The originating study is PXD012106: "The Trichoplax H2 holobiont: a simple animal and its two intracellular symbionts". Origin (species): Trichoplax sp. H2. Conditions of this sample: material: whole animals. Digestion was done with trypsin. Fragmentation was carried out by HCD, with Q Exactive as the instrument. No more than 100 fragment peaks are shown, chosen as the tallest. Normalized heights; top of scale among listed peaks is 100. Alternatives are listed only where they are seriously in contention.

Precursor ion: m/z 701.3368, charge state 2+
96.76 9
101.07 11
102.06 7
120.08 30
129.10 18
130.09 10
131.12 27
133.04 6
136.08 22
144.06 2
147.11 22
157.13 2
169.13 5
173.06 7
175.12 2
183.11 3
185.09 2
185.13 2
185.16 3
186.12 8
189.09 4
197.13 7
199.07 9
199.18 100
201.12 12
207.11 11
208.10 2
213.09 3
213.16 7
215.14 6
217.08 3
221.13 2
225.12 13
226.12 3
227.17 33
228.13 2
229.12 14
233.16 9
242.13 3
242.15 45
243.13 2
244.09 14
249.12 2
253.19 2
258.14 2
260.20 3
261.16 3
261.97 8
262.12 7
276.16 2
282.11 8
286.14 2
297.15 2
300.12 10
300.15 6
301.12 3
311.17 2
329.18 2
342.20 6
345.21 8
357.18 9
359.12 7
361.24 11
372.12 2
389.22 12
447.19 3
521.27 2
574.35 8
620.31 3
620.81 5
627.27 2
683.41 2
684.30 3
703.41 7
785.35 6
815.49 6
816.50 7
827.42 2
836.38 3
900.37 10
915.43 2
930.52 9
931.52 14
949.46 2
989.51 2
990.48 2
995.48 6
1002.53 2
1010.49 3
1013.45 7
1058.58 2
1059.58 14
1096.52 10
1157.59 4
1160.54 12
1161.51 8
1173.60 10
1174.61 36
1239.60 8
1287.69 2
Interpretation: LQFLDTGGFM[Oxidation]EK - 0.99
Modifications: oxidation on M10
Formula: C63H96N14O20S
Calculated monoisotopic mass: 1400.6646 Da
Precursor error: -4.0 ppm
Protein: Aminopeptidase (TRIADDRAFT_63982, B3S0G5)
Observed mass: 1400.659 Da
Assignments: b2 = 242.15, F immonium = 120.08, y1 = 147.11, y1-H2O = 129.10, b2-NH3 = 225.12, y10 = 1160.54, b3 = 389.22, Q immonium = 101.07, y8 = 900.37, y1-NH3 = 130.09, y9 = 1013.45, int. GGF = 262.12, E immonium = 102.06, y7 = 785.35, y6 = 684.30, y8-CH4SO = 836.38, y9-CH4SO = 949.46, y2-H2O = 258.14, y5 = 627.27
Likely interfering peptide: LLDGADLQNVTIK, charge 2, m/z 700.39; its peaks: b2 = 227.17, y2 = 260.20, b3 = 342.20, y3 = 361.24, y5 = 574.35, y7 = 815.49, y8 = 930.52, y10 = 1058.58, y11 = 1173.60